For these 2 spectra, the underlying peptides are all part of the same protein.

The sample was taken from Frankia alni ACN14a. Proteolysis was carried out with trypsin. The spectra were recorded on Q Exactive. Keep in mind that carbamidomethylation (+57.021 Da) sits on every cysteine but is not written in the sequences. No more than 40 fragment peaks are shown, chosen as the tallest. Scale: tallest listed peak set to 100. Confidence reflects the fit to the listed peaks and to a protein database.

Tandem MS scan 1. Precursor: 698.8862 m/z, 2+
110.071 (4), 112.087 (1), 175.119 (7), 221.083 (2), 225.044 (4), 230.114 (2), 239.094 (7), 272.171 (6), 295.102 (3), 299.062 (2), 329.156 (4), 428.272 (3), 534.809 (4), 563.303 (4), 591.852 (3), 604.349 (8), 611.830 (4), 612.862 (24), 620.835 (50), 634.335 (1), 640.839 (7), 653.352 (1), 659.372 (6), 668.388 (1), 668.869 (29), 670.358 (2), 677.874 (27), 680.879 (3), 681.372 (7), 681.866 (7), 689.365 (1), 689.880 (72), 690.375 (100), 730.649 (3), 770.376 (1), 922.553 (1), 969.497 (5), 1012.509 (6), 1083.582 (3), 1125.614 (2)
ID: GDREVLVAERPR
ID confidence: 0.99
Competing matches: none in contention
Fragment assignments: 112.087 is imm R-NH3, 175.119 is y1, 272.171 is y2, 329.156 is b3, 428.272 is y3, 534.809 is y9++, 563.303 is b10++, 604.349 is y10-NH3++, 611.830 is b11++, 612.862 is y10++, 670.358 is b6, 689.880 is precursor-H2O++, 690.375 is precursor-NH3++, 922.553 is y8-NH3, 969.497 is b9

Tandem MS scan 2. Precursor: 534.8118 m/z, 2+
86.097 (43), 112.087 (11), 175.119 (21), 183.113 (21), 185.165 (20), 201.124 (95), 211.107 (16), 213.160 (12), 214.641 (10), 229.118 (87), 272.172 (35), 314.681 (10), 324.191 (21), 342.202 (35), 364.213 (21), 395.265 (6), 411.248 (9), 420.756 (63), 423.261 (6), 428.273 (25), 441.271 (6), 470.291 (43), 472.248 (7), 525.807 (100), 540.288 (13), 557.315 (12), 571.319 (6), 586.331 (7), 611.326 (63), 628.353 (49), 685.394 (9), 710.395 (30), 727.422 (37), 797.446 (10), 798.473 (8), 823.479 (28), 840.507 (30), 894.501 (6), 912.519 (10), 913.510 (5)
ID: EVLVAERPR
ID confidence: 0.99
Competing matches: none in contention
Fragment assignments: 86.097 is imm L/I, 112.087 is imm R-NH3, 175.119 is y1, 185.165 is int(VL-CO), 201.124 is a2, 211.107 is b2-H2O, 213.160 is int(VL), 229.118 is b2, 272.172 is y2, 314.681 is y5++, 324.191 is b3-H2O, 342.202 is b3, 364.213 is y6++, 411.248 is y3-NH3, 420.756 is y7++, 423.261 is b4-H2O, 428.273 is y3, 441.271 is b4, 470.291 is y8++, 525.807 is precursor-H2O++, 540.288 is y4-NH3, 557.315 is y4, 611.326 is y5-NH3, 628.353 is y5, 710.395 is y6-NH3, 727.422 is y6, 797.446 is b7, 823.479 is y7-NH3, 840.507 is y7, 894.501 is b8

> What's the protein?
Molecular chaperone Hsp18 (Small heat shock protein) (Hsp18, Q0RIJ5).

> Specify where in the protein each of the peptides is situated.
GDREVLVAERPR (76-87), EVLVAERPR (79-87).

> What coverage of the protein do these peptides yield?
The peptides cover 12 of the 143 residues, i.e. 8%.